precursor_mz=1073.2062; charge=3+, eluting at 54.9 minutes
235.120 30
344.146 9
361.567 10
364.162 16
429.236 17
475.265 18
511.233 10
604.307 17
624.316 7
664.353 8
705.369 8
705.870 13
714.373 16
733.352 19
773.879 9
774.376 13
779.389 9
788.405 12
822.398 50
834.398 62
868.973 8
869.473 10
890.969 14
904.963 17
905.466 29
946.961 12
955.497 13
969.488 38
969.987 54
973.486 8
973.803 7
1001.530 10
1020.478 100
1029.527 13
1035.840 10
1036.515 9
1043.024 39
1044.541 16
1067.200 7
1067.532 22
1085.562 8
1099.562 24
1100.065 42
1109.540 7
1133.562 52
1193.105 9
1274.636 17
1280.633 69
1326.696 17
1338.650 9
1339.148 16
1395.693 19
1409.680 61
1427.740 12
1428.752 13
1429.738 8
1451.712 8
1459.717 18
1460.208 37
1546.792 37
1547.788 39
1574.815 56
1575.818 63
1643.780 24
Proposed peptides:
  IK[Carboxymethyl]ELESSRPVETFPHEFLWTEEVNSR (prob. 70%)
Peak annotations: 475.265 is y(4)+, 604.307 is y(5)+, 733.352 is y(6)+, 834.398 is y(7)+, 1020.478 is y(8)+, 1133.562 is y(9)+, 1280.633 is y(10)+, 1409.680 is y(11)+, 773.879 is y(12)++, 1643.780 is y(13)+, 822.398 is y(13)++, 1338.650 is y(22)++, 1459.717 is y(24)++, 429.236 is b(3)+, 1001.530 is b(8)+, 1326.696 is b(11)+, 1427.740 is b(12)+, 714.373 is b(12)++, 1574.815 is b(13)+, 904.963 is b(15)++, 969.488 is b(16)++, 1043.024 is b(17)++, 1099.562 is b(18)++, 705.369 is b(12)-H2O++, 779.389 is b(13)-NH3++, 1067.200 is precursor-H2O+++, 1067.532 is precursor-NH3+++, 235.120 is int PH, 364.162 is int PHE, 511.233 is int FPHE, 624.316 is int PHEFL, 705.870 is b(12)-H2O++ isotope, 774.376 is y(12)++ isotope, 905.466 is b(15)++ isotope, 969.987 is b(16)++ isotope, 1100.065 is b(18)++ isotope, 1339.148 is y(22)++ isotope, 1428.752 is b(12)+ isotope, 1460.208 is y(24)++ isotope, 1575.818 is b(13)+ isotope

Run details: Sample from Dictyostelium discoideum. The study identifies the PripA-TbcrA complex acting as a Rab GAP cascade during macropinosome maturation in Dictyostelium. Proteins bound to PripA-GFP were pulled down with anti-GFP beads, separated by SDS-PAGE, and each lane was cut into three slices for LC-MS/MS. enzyme=trypsin. Tandem mass spectra were obtained on Q Exactive by means of HCD fragmentation.